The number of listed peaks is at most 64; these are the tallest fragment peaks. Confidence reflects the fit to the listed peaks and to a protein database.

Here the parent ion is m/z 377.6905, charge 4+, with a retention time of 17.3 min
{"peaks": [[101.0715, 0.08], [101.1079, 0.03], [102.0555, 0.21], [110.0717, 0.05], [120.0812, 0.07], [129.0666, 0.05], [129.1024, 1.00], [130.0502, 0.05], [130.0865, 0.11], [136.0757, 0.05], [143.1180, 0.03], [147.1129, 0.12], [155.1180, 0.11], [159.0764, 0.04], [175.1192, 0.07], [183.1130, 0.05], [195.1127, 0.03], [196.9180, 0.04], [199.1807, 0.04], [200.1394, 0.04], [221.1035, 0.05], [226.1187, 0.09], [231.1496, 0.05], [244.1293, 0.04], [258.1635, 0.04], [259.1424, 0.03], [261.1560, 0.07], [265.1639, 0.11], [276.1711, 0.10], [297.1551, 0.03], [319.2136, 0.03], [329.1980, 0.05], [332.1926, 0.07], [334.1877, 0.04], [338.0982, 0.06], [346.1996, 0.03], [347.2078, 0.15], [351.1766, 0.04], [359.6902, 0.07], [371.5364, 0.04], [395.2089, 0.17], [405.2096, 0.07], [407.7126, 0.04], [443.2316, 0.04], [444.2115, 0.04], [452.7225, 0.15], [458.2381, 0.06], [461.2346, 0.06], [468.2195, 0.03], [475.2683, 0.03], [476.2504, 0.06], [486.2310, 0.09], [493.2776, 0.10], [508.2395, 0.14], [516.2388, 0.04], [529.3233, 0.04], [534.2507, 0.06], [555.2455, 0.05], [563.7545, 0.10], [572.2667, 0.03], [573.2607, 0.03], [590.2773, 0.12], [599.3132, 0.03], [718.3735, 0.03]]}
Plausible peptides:
- KFAEQDAKEEANK: 99%
Monoisotopic mass: 1506.7314 Da
Matched intensity: 62%
Bond coverage: 11 of 12
Source protein: Peptidyl-prolyl cis-trans isomerase FKBP5 (FKBP5, Q13451)
Position in protein: 415-427
Protein's organism: Homo sapiens
Interpreted peaks: 101.0715 [Q immonium], 101.1079 [a1], 102.0555 [E immonium], 120.0812 [F immonium], 129.1024 [y1-18], 130.0865 [y1-17], 147.1129 [y1], 244.1293 [y2-17], 258.1635 [b2-18], 259.1424 [b2-17], 261.1560 [y2], 276.1711 [b2], 319.2136 [a3], 329.1980 [b3-18], 332.1926 [y3], 347.2078 [b3], 351.1766 [y6-17^2], 359.6902 [y6^2], 395.2089 [y7^2], 444.2115 [y4-17], 452.7225 [y8^2], 458.2381 [b4-18], 461.2346 [y4], 476.2504 [b4], 508.2395 [y9-17^2], 572.2667 [y5-18], 590.2773 [y5], 718.3735 [y6]

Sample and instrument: In terms of species, the sample is from Homo sapiens. Experimental condition: strain: HEK293T; medium: DMEM with 10% fetal calf serum and 2 mM glutamine; method: Q Exactive, HCD, label-free. enzyme=trypsin. Fragmentation used: HCD.